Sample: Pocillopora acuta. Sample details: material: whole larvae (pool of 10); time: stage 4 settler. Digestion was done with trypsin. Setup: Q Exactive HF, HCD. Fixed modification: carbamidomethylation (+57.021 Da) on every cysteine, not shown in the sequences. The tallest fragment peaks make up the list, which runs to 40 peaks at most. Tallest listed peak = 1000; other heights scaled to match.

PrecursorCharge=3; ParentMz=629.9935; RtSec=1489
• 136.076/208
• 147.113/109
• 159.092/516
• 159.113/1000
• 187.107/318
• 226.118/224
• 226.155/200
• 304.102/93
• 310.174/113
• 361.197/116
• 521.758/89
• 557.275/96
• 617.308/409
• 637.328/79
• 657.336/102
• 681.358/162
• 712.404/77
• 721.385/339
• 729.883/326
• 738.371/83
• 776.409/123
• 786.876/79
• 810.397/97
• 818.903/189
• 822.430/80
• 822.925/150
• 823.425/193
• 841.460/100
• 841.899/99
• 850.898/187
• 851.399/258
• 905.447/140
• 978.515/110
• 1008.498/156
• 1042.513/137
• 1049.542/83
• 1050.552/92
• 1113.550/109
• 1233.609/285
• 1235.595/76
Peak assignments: {"Y immonium": 136.076, "y1": 147.113, "W immonium": 159.092, "SV-CO internal": 159.113, "SV internal": 187.107, "b3-H2O": 226.118, "PK internal": 226.155, "y2": 310.174, "y7 2+": 361.197, "y12 2+": 617.308, "PKPQGE internal": 637.328, "y13 2+": 681.358, "y7": 721.385, "y14 2+": 729.883, "y8": 822.430, "y15 2+": 822.925, "y15 2+ iso1": 823.425, "y10": 1008.498, "y12": 1233.609}
Best hit: GSVWPKPQGETPSGAVYK
Probability correct: 99%
Mods: none; Error: +3.2 ppm; Explained intensity: 67%; Backbone bonds with an ion: 9 of 17; Order not shown by the fragments: G1-V3, P7-Q8, G9-E10, P12-V16